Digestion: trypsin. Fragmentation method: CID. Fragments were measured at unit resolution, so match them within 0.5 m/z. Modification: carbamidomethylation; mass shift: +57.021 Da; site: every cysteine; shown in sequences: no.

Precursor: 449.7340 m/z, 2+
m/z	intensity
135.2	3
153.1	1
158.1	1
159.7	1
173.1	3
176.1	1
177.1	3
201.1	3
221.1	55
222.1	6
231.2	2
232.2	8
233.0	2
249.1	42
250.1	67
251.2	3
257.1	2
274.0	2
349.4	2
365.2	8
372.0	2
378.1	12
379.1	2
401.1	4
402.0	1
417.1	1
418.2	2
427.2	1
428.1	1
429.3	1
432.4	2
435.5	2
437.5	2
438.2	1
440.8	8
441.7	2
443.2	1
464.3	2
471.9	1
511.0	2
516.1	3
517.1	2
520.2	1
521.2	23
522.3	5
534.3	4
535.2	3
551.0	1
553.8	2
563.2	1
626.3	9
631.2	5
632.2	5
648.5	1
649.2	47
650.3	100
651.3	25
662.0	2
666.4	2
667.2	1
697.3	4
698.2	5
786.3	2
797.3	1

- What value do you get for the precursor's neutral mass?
  897.453 Da [(m/z − 1.00728) × 2].

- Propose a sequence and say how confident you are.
  TFEGVDPK[Label:13C(6)]
ID confidence: firm
Also possible: none found

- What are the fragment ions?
  a2 at 221.1, y2-H2O at 232.2, b2 at 249.1, y2 at 250.1, y3 at 365.2, b3 at 378.1, b3 isotope at 379.1, precursor-H2O++ at 440.8, b5-H2O at 516.1, y5 at 521.2, y5 isotope at 522.3, b5 at 534.3, b6-H2O at 631.2, b6 at 649.2, y6 at 650.3, y6 isotope at 651.3